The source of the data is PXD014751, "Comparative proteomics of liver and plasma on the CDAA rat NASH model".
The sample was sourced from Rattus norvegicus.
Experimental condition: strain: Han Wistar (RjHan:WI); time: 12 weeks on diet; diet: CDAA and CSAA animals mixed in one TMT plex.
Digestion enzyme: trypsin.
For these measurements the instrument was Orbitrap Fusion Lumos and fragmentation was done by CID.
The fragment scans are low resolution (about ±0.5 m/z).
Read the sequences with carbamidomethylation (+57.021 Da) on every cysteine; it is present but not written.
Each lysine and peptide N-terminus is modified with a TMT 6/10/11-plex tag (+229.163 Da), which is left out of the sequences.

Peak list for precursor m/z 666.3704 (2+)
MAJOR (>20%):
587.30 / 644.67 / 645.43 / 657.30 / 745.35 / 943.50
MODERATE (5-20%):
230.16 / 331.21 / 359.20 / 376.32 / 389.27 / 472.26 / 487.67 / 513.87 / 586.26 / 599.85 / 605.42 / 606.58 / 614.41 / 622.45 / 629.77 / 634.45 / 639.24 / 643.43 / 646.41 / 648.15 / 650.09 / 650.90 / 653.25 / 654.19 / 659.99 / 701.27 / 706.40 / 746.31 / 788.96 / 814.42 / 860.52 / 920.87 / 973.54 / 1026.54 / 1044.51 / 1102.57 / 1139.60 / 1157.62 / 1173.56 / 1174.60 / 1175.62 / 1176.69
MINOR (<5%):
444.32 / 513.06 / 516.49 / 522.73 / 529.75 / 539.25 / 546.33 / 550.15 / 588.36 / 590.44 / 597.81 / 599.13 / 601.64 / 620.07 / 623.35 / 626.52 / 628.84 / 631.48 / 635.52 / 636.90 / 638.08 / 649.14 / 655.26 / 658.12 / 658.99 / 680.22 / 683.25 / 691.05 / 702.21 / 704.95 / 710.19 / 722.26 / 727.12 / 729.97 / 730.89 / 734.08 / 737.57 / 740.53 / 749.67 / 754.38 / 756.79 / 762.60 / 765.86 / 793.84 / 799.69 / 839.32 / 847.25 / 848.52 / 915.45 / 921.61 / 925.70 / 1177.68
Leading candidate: EIDGGLETIR
Confidence: 99%
Modified residues: only the fixed ones
Chemical formula: C54[13C]4H99N14[15N]O20
Calculated monoisotopic mass: 1330.7295 Da
Error: -2.5 ppm
Bond coverage: 8 of 9
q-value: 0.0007
Protein's organism: Rattus norvegicus
Measured neutral mass: 1330.726 Da
Fragment annotation:
a1	331.21
b1	359.20
y3	389.27
a2	444.32
b2	472.26
b3	587.30
b3+i	588.36
p-18^2	657.30
b5-18	683.25
b5	701.27
b5+i	702.21
y7	745.35
y7+i	746.31
b6	814.42
y8	860.52
b7	943.50
y9	973.54
b8-18	1026.54
b8	1044.51
b9-18	1139.60
b9	1157.62